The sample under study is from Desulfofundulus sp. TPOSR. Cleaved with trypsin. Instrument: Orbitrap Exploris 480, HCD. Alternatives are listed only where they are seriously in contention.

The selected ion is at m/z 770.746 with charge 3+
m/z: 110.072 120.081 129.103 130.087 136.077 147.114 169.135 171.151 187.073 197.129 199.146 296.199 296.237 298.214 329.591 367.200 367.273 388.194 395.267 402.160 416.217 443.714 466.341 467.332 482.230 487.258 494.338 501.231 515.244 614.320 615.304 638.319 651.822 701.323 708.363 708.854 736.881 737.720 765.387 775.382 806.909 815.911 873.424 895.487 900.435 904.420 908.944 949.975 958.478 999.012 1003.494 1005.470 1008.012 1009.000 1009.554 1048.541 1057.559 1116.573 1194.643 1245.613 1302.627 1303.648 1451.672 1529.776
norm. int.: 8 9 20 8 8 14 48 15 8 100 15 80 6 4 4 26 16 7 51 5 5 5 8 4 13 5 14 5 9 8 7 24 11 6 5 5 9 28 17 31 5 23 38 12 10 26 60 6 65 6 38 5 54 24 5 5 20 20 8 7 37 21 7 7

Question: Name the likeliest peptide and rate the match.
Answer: VPVVVADTGGLGEIVEHGVDGYK
ID confidence: 99%

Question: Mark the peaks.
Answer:
110.07 immonium H
129.10 y1-H2O
130.09 y1-NH3
136.08 immonium Y
147.11 y1
169.14 a2
171.15 internal-VV-CO
187.07 internal-AD
197.13 b2
199.15 internal-VV
296.20 b3
298.21 internal-VVV
367.20 y3
367.27 a4
388.19 y7^2
395.27 b4
443.71 y8-H2O^2
466.34 a5
482.23 y4
494.34 b5
638.32 y6
651.82 y12^2
708.36 y13^2
736.88 y14^2
737.72 y22^3
765.39 y15^2
775.38 y7
806.91 y16-H2O^2
815.91 y16^2
873.42 y17^2
895.49 b10
900.44 y18-NH3^2
904.42 y8
908.94 y18^2
949.98 y19-NH3^2
958.48 y19^2
999.01 y20-H2O^2
1003.49 y9
1008.01 y20^2
1048.54 y21-H2O^2
1057.56 y21^2
1116.57 y10
1194.64 b13
1245.61 y11
1302.63 y12
1529.78 y15